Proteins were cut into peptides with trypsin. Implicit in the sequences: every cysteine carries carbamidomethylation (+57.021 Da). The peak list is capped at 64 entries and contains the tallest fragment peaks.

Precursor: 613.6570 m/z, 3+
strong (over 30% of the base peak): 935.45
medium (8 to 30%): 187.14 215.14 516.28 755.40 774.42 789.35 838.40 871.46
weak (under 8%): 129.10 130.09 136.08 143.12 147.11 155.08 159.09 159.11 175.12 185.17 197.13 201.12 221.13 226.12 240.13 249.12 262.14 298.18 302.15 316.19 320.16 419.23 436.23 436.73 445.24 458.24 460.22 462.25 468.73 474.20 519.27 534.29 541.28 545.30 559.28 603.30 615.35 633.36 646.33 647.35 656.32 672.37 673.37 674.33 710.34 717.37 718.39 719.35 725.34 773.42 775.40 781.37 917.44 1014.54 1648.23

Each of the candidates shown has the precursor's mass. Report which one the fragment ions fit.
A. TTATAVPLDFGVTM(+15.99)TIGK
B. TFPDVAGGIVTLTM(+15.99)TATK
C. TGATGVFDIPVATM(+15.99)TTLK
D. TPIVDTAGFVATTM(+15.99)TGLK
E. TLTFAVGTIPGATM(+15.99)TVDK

Choose E, TLTFAVGTIPGATM(+15.99)TVDK. The b and y ion matches total 3 for A, 2 for B, 1 for C, 3 for D and 11 for E.

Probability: 99%
Fragment ions: y1-H2O = 129.10; y1-NH3 = 130.09; y1 = 147.11; PG internal = 155.08; a2 = 187.14; b2-H2O = 197.13; TV internal = 201.12; b2 = 215.14; TF-CO internal = 221.13; PGA internal = 226.12; TF internal = 249.12; y2 = 262.14; b3-H2O = 298.18; TFA-H2O internal = 302.15; b3 = 316.19; TFA internal = 320.16; y4 = 462.25; PGATM(+15.99) internal = 474.20; b5-H2O = 516.28; b5 = 534.29; b6-H2O = 615.35; b6 = 633.36; b7-H2O = 672.37; y6 = 710.34; b8-H2O = 773.42; y7 = 781.37; y8 = 838.40; y9-CH4SO = 871.46; y9-H2O = 917.44; y9 = 935.45